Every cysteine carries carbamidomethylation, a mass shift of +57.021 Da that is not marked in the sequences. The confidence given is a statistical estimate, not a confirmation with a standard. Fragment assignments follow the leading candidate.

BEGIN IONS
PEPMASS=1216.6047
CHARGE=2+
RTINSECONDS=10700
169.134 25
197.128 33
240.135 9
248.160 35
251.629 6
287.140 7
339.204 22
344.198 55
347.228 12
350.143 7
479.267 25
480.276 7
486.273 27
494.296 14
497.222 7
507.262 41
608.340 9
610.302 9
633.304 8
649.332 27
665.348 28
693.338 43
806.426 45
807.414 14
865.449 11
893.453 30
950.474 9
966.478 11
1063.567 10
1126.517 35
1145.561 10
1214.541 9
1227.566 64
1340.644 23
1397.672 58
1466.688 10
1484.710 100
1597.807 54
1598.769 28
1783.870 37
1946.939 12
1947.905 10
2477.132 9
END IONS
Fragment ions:
248.160	y2
347.228	y3
494.296	y4
608.340	y5
865.449	y7
966.478	y8
1126.517	y9
1227.566	y10
1340.644	y11
1397.672	y12
1484.710	y13
1597.807	y14
1783.870	y15
1946.939	y16
1145.561	y19 2+
240.135	b2
339.204	b3
486.273	b4
649.332	b5
1466.688	b12
169.134	internal-PV-CO
197.128	internal-PV
344.198	internal-PVF
497.222	internal-FYW
507.262	internal-PVFY
610.302	internal-FYWL
693.338	internal-PVFYW
806.426	internal-PVFYWL
Call: [Carbamyl]-VPVFYWLSGLTCTEQNFVTK
Probability: 80%
Not ruled out: anything else [20%]
Observed mass: 2431.195 Da

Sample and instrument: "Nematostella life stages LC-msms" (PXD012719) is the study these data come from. The sample originates from Nematostella vectensis. Peptides were produced with trypsin as the protease. Spectra were recorded on Q Exactive using HCD fragmentation.